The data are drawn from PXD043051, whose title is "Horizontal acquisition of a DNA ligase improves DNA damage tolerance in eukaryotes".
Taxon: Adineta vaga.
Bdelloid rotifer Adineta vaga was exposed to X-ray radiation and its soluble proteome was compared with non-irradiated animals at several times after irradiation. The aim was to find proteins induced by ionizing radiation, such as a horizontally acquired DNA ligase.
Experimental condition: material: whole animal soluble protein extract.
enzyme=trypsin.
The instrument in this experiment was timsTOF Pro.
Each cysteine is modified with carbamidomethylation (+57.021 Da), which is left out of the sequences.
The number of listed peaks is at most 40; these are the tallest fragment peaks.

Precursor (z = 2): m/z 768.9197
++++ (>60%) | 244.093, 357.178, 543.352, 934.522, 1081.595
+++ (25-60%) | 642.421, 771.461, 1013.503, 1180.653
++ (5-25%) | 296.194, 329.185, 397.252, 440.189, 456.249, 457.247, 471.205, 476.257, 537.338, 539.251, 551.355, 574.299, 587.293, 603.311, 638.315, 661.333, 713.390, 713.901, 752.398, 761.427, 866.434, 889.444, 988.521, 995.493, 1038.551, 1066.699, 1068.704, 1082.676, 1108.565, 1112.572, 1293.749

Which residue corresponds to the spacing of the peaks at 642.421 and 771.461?
They sit 129.040 apart, and that matches glutamate (E) (residue mass 129.043).

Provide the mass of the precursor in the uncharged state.
The calculation (m/z − 1.00728) × 2 returns 1535.825 Da.

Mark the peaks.
b2 at 244.093 | a3 at 329.185 | b3 at 357.178 | b4 at 456.249 | internal VFYE at 539.251 | y5 at 543.352 | b5 at 603.311 | y6 at 642.421 | y7 at 771.461 | y8 at 934.522 | y9 at 1081.595 | y10 at 1180.653 | y11 at 1293.749

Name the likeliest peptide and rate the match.
DQIVFYEVPVSLK 99%